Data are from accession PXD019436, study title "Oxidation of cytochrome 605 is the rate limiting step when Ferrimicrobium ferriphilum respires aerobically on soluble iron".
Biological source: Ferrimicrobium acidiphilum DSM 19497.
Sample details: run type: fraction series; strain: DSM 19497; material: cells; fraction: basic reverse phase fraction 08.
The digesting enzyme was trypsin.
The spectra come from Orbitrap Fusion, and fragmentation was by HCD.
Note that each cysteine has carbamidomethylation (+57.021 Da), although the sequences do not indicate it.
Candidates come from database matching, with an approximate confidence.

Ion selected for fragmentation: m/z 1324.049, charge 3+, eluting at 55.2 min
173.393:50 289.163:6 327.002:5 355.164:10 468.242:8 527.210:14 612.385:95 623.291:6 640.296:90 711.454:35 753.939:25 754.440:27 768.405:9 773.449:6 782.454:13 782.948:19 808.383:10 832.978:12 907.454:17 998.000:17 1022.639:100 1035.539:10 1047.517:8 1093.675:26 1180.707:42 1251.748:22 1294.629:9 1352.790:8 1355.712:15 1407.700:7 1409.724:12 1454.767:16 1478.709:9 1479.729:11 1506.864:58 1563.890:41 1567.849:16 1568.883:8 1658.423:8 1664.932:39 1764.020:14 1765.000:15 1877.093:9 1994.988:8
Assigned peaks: y2 = 289.163, int. PADA = 355.164, b6 = 527.210, y5 = 612.385, b7 = 640.296, y6 = 711.454, y15(2+) = 753.939, y15(2+) M+1 = 754.440, y16-18(2+) = 773.449, y16(2+) = 782.454, b9 = 808.383, y17(2+) = 832.978, b10 = 907.454, y9 = 1022.639, y10 = 1093.675, y11 = 1180.707, y12 = 1251.748, y13 = 1352.790, b14 = 1407.700, y15 = 1506.864, y16 = 1563.890, y17 = 1664.932, y18 = 1764.020, y19 = 1877.093, b20 = 1994.988
Peptide call: GDPADALPAVQQMLATTSNLVLVTGPGTASAPTIVPILNR
Reliability: 0.99
Elemental formula: C174H293N47O56S
Calculated mass: 3969.1245 Da
Matched intensity: 74%
Bond coverage: 19 of 39
Protein's organism: Ferrimicrobium acidiphilum
Neutral mass: 3969.125 Da
Order not shown by the fragments: G1-A6, P8-A9, Q11-L14, A15-L20, P26-G27, P32-I34, P36-L38, N39-R40